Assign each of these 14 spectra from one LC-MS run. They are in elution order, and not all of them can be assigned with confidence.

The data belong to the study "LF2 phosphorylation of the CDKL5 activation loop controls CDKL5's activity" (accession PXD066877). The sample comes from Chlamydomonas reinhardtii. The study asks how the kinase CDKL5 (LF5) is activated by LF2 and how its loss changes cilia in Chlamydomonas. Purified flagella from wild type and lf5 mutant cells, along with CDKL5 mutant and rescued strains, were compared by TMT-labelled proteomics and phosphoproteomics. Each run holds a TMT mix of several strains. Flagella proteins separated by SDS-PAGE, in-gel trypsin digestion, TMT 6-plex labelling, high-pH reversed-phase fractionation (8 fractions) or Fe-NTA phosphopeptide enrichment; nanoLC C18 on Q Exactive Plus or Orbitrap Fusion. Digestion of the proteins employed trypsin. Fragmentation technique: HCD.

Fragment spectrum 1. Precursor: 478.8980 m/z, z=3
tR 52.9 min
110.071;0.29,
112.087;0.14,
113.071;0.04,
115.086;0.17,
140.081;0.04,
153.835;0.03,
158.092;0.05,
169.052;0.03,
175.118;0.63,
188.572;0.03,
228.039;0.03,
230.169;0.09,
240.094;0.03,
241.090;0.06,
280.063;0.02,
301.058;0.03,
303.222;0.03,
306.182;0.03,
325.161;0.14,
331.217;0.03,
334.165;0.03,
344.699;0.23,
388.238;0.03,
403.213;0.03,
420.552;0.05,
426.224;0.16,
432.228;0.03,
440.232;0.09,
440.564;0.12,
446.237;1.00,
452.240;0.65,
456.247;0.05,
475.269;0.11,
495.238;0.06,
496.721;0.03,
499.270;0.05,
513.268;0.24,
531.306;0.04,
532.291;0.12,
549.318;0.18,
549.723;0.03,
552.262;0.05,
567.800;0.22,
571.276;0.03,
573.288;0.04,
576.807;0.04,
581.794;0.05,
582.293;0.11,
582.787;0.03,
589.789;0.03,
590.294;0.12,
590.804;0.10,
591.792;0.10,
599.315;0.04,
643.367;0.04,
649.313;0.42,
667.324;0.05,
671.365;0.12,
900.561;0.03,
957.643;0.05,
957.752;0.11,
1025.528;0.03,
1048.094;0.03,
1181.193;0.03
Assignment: [TMT6plex]-TGSGRPGS[Phospho]NHR (prob. 99%)
Error: -0.4 ppm; Intensity explained: 55%; Cleavages seen: 6 of 10; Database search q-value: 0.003
Peak labels: 446.237 -> p-H3PO4^3+ | 175.118 -> y1 | 649.313 -> y6-H3PO4 | 110.071 -> imm H | 513.268 -> b9-H3PO4^2+ | 344.699 -> b5^2+ | 112.087 -> imm R-NH3 | 325.161 -> y6-H3PO4^2+ | 671.365 -> b5-NH3 | 532.291 -> b4 | 475.269 -> b3 | 230.169 -> tag ion | 495.238 -> y4-H3PO4 | 456.247 -> b8-H3PO4^2+ | 552.262 -> y5-H3PO4 | 158.092 -> y1-NH3 | 581.794 -> b10-H3PO4^2+ | 388.238 -> b2 | 331.217 -> b1 | 1025.528 -> b9-H3PO4 | 303.222 -> a1 | 496.721 -> b8-NH3^2+ | 403.213 -> y7-H3PO4^2+

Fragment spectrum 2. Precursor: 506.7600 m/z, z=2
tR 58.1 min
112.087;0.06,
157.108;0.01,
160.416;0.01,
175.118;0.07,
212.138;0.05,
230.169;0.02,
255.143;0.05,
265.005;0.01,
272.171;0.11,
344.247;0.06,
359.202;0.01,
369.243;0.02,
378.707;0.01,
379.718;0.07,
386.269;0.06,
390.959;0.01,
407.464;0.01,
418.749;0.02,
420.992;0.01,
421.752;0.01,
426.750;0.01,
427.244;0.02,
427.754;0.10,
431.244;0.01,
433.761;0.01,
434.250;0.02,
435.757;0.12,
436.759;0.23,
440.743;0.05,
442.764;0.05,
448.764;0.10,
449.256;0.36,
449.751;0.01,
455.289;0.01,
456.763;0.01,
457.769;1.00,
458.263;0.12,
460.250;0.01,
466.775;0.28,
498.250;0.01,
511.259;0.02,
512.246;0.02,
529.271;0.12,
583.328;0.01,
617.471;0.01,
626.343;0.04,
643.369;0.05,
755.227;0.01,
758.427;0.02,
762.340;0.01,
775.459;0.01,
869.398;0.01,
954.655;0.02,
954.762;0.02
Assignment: unassigned

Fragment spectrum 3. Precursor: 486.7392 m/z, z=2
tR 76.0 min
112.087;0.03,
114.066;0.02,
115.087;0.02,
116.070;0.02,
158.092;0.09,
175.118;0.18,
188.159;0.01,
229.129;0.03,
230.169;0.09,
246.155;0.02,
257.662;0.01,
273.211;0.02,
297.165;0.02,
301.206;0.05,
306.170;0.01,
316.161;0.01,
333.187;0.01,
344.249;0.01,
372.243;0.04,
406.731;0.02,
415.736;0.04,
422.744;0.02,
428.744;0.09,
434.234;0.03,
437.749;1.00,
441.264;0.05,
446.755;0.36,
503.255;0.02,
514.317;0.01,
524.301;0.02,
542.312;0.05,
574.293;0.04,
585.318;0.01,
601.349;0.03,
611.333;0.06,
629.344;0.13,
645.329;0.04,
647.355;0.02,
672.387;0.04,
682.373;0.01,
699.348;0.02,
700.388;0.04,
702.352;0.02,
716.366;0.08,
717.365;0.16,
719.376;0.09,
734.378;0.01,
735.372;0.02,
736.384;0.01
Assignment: [TMT6plex]-AAS[Phospho]TSAR (prob. 95%)
Error: -0.2 ppm; Intensity explained: 59%; Cleavages seen: 6 of 6; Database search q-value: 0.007
Peak labels: 437.749 -> p-H3PO4^2+ | 175.118 -> y1 | 629.344 -> b5-H3PO4 | 230.169 -> tag ion | 158.092 -> y1-NH3 | 542.312 -> b4-H3PO4 | 301.206 -> b1 | 441.264 -> b3-H3PO4 | 574.293 -> y6-H3PO4 | 372.243 -> b2 | 229.129 -> y2-NH3 | 434.234 -> y4 | 112.087 -> imm R-NH3 | 246.155 -> y2 | 273.211 -> a1 | 503.255 -> y5-H3PO4 | 344.249 -> a2 | 333.187 -> y3 | 316.161 -> y3-NH3

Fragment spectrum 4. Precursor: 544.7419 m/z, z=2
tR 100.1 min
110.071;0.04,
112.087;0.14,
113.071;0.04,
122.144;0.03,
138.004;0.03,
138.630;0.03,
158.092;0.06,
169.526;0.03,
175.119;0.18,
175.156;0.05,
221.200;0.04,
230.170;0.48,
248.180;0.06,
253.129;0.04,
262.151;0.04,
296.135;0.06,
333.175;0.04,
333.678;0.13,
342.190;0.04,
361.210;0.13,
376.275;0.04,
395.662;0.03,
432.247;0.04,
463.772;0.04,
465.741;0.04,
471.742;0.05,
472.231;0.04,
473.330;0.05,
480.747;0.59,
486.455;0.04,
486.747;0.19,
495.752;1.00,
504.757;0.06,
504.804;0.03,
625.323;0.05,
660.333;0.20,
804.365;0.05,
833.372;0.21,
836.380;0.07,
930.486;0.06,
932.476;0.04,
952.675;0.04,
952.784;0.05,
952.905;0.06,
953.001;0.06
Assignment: [TMT6plex]-MAGGGGS[Phospho]SR (prob. 50%); alternatively [TMT6plex]-MAGGGGSS[Phospho]R (prob. 15%)
The doubt is over which residue is modified.
Peak labels, assuming the first: 495.752 -> p-H3PO4^2+ | 230.170 -> tag ion | 660.333 -> b6 | 175.119 -> y1 | 112.087 -> imm R-NH3 | 361.210 -> b1 | 158.092 -> y1-NH3 | 432.247 -> b2 | 262.151 -> y2

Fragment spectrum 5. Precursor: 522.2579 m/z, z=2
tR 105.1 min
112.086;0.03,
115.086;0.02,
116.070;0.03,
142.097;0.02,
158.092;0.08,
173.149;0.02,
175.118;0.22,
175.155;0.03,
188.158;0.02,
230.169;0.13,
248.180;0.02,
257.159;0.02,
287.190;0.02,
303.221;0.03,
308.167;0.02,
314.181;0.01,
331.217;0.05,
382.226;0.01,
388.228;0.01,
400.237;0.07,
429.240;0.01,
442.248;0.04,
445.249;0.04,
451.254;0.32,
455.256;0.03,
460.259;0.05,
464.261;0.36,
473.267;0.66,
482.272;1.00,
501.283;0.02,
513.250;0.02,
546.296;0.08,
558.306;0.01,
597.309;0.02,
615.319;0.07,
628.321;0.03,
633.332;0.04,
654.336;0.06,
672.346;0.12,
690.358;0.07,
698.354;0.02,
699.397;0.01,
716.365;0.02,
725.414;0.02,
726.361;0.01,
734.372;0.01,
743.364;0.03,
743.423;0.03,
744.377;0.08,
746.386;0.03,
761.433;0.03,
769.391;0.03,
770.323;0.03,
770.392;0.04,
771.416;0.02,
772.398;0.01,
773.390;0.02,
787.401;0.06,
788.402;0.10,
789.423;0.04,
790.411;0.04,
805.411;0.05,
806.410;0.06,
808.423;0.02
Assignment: [TMT6plex]-TS[Phospho]TGGGVR (prob. 90%); alternatively [TMT6plex]-T[Phospho]STGGGVR (prob. 5%)
The doubt is over which residue is modified.
Error: +0.1 ppm; Intensity explained: 35%; Cleavages seen: 6 of 7; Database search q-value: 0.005
Peak labels, assuming the first: 473.267 -> p-H3PO4^2+ | 175.118 -> y1 | 230.169 -> tag ion | 672.346 -> b6-H3PO4 | 546.296 -> y6 | 158.092 -> y1-NH3 | 400.237 -> b2-H3PO4 | 331.217 -> b1 | 445.249 -> y5 | 303.221 -> a1 | 112.086 -> imm R-NH3 | 770.323 -> b6 | 771.416 -> b7-H3PO4 | 257.159 -> y2-NH3 | 501.283 -> b3-H3PO4 | 513.250 -> p-H2O^2+ | 314.181 -> y3-NH3 | 388.228 -> y4 | 558.306 -> b4-H3PO4

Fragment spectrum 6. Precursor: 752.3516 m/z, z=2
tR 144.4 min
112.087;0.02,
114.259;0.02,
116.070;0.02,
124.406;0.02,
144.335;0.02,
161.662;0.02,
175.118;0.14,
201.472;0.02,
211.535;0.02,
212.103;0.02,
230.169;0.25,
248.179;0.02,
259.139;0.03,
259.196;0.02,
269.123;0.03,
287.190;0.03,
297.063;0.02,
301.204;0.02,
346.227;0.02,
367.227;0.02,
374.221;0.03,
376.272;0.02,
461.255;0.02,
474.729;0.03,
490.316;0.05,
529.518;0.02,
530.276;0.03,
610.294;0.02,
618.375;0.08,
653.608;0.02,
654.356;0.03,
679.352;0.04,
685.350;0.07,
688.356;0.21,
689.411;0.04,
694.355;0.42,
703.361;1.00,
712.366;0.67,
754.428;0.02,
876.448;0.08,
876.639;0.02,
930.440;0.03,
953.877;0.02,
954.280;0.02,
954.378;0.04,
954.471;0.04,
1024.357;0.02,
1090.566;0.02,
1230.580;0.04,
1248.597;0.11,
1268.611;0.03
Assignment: no confident match

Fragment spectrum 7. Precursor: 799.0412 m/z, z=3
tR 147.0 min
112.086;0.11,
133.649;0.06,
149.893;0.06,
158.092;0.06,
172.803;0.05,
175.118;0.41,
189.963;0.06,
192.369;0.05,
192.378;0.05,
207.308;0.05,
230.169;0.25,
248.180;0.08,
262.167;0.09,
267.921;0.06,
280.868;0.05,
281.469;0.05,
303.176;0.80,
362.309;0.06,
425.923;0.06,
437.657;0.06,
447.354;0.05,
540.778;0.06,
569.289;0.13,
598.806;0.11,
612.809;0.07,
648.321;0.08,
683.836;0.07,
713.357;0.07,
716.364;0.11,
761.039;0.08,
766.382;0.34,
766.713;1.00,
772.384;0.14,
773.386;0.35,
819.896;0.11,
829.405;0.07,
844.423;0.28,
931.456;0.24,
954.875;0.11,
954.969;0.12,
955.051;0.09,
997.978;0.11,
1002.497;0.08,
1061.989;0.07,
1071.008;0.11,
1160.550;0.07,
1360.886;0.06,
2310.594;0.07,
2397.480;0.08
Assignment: [TMT6plex]-HRYPS[Phospho]NNGSAASAGGAGLDAGR (prob. 99%)
Error: -0.5 ppm; Intensity explained: 56%; Cleavages seen: 9 of 21
Peak labels: 303.176 -> y3 | 175.118 -> y1 | 773.386 -> y9 | 766.382 -> p-H3PO4^3+ | 844.423 -> y10 | 230.169 -> tag ion | 931.456 -> y11 | 569.289 -> b8-H3PO4^2+ | 112.086 -> imm R-NH3 | 997.978 -> b19-H3PO4^2+ | 819.896 -> b15-H3PO4^2+ | 716.364 -> y8 | 262.167 -> b2^2+ | 1002.497 -> y12 | 648.321 -> b10-H3PO4^2+ | 1160.550 -> y14 | 612.809 -> b9-H3PO4^2+ | 683.836 -> b11-H3PO4^2+ | 540.778 -> b7-H3PO4^2+ | 158.092 -> y1-NH3

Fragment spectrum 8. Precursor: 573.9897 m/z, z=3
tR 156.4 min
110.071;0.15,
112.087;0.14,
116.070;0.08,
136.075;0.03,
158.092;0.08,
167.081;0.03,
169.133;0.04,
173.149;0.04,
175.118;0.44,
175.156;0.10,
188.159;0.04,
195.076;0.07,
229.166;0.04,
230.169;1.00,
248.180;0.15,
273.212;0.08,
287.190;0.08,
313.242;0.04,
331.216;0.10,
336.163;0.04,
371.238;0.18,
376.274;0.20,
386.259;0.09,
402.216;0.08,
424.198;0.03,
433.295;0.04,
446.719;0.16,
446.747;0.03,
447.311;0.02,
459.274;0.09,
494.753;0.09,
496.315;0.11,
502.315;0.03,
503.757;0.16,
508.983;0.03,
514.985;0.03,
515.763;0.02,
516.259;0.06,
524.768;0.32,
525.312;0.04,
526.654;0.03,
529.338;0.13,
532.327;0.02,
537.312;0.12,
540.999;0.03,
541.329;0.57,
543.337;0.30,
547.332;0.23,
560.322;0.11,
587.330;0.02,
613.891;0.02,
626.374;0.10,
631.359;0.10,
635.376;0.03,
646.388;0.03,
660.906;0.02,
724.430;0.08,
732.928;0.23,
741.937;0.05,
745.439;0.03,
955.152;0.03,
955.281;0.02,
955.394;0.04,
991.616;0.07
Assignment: [TMT6plex]-TQTAPK[TMT6plex]PS[Phospho]PVR (prob. 85%)
Error: -0.8 ppm; Intensity explained: 52%; Cleavages seen: 7 of 10; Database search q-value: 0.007
Peak labels: 230.169 -> tag ion | 541.329 -> p-H3PO4^3+ | 175.118 -> y1 | 543.337 -> b6^2+ | 371.238 -> y3 | 112.087 -> imm R-NH3 | 537.312 -> y5-H3PO4 | 560.322 -> b3 | 496.315 -> y7-H3PO4^2+ | 626.374 -> b8-H3PO4^2+ | 631.359 -> b4 | 331.216 -> b1 | 459.274 -> b2 | 158.092 -> y1-NH3 | 724.430 -> b10-H3PO4^2+ | 991.616 -> y7-H3PO4 | 646.388 -> y10-H3PO4^2+ | 532.327 -> a3

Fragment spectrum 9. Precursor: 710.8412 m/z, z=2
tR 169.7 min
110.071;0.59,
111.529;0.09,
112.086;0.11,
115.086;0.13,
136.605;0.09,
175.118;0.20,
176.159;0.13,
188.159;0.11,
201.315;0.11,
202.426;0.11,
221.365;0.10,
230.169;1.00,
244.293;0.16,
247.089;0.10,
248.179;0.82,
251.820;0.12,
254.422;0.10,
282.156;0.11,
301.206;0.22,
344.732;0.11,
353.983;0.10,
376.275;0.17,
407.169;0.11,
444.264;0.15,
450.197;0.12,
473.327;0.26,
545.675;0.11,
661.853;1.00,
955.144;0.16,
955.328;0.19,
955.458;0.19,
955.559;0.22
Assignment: no confident match

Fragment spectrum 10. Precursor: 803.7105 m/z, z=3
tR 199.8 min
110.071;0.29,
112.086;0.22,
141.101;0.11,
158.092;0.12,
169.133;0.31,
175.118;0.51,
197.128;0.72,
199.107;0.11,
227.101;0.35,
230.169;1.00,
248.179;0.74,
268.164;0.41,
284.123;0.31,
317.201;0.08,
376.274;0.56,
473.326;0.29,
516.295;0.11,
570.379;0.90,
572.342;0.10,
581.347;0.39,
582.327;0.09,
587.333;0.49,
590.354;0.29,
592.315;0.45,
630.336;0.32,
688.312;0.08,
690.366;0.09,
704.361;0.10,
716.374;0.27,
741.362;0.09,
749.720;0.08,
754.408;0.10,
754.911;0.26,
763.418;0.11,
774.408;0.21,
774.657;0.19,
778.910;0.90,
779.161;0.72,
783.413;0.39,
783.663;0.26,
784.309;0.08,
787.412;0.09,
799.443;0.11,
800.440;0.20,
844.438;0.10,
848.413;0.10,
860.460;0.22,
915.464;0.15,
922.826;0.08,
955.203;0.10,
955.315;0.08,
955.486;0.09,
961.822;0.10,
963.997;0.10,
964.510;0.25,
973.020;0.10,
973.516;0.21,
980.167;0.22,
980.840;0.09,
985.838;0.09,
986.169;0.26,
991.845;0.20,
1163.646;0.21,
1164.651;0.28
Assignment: unidentified

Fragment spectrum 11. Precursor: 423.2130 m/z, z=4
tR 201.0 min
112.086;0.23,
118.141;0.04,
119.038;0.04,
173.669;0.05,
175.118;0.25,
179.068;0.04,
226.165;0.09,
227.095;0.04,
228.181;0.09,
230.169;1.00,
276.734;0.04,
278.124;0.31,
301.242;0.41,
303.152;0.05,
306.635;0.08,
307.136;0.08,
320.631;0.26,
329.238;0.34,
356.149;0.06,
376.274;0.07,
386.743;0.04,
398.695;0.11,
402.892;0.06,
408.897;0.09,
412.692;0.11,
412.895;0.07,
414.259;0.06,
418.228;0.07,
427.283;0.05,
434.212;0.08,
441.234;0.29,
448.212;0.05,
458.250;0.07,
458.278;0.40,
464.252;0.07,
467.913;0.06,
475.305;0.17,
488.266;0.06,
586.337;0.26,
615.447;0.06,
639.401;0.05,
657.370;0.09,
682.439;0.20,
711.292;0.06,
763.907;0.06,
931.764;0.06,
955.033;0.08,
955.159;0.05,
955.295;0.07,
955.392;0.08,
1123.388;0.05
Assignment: no reliable match

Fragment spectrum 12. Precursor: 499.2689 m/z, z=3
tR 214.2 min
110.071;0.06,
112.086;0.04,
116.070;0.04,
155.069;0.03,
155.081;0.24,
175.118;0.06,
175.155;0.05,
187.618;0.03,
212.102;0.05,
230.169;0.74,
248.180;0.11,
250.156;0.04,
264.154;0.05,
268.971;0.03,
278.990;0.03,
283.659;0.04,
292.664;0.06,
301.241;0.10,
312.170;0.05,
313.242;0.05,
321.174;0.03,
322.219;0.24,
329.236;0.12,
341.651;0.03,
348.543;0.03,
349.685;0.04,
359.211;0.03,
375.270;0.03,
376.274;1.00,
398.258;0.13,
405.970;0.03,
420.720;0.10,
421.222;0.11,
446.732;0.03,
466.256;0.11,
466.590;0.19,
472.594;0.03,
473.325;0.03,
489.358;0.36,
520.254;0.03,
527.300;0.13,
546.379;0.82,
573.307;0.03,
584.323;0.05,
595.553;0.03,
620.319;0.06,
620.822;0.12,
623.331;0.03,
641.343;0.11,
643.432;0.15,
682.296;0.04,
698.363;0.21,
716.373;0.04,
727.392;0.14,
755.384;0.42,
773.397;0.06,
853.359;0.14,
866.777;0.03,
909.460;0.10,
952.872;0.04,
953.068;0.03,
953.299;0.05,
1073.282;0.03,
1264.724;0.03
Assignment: [TMT6plex]-VS[Phospho]EGGGGPGLK[TMT6plex] (prob. 99%)
Error: -0.0 ppm; Intensity explained: 69%; Cleavages seen: 6 of 10; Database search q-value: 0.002
Peak labels: 376.274 -> y1 | 546.379 -> y3 | 230.169 -> tag ion | 755.384 -> b7-H3PO4 | 489.358 -> y2 | 155.081 -> GP internal | 322.219 -> y4^2+ | 698.363 -> b6-H3PO4 | 643.432 -> y4 | 853.359 -> b7 | 527.300 -> b3-H3PO4 | 398.258 -> b2-H3PO4 | 329.236 -> b1 | 641.343 -> b5-H3PO4 | 909.460 -> b9-H3PO4 | 301.241 -> a1 | 584.323 -> b4-H3PO4 | 212.102 -> GGP internal | 682.296 -> b4

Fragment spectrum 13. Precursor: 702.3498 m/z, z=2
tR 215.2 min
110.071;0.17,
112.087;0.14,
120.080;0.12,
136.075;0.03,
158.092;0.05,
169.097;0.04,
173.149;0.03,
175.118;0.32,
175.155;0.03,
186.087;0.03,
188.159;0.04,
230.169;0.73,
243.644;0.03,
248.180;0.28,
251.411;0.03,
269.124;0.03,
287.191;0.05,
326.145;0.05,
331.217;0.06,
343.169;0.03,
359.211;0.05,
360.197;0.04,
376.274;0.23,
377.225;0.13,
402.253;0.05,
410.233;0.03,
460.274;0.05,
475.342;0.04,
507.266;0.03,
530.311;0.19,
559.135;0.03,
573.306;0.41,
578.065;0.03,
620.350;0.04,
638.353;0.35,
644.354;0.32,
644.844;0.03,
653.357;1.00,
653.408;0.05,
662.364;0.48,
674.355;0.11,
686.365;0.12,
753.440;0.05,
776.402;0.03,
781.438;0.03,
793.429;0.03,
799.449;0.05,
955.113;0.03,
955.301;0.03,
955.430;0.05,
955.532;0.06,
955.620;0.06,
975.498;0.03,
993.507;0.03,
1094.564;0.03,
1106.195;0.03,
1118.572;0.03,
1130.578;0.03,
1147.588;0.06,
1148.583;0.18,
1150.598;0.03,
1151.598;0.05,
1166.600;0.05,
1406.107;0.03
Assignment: [TMT6plex]-TAQSS[Phospho]IFGQR (prob. 50%); alternatively [TMT6plex]-TAQS[Phospho]SIFGQR (prob. 40%)
The doubt is over which residue is modified.
Peak labels, assuming the first: 653.357 -> p-H3PO4^2+ | 230.169 -> tag ion | 175.118 -> y1 | 530.311 -> b3 | 112.087 -> imm R-NH3 | 120.080 -> imm F | 686.365 -> b5-H3PO4 | 331.217 -> b1 | 799.449 -> b6-H3PO4 | 402.253 -> b2 | 158.092 -> y1-NH3 | 360.197 -> y3 | 620.350 -> y5 | 507.266 -> y4 | 776.402 -> y7-H3PO4 | 975.498 -> y9-H3PO4 | 343.169 -> y3-NH3

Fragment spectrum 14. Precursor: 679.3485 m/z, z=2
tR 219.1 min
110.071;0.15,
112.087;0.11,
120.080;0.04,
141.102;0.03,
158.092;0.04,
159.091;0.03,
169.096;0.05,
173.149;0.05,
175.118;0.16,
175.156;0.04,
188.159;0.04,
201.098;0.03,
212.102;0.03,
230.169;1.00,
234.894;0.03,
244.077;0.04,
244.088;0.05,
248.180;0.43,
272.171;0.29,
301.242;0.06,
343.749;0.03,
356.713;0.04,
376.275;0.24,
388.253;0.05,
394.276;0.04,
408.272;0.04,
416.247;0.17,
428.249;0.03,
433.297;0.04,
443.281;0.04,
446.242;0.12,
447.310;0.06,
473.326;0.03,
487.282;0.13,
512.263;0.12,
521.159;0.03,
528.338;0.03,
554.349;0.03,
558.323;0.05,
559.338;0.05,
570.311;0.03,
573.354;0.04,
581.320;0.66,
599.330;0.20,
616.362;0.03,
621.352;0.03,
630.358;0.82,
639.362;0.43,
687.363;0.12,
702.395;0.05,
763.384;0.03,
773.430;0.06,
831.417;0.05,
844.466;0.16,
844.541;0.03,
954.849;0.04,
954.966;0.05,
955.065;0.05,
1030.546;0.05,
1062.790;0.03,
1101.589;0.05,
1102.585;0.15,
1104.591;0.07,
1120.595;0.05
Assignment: [TMT6plex]-WAAEGS[Phospho]AK[TMT6plex] (prob. 90%)
Error: -1.5 ppm; Intensity explained: 40%; Cleavages seen: 6 of 7; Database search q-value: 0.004
Peak labels: 230.169 -> tag ion | 630.358 -> p-H3PO4^2+ | 376.275 -> y1 | 416.247 -> b1 | 844.466 -> y7-H3PO4 | 487.282 -> b2 | 687.363 -> b4 | 447.310 -> y2 | 773.430 -> y6-H3PO4 | 702.395 -> y5-H3PO4 | 558.323 -> b3 | 388.253 -> a1 | 573.354 -> y4-H3PO4 | 159.091 -> imm W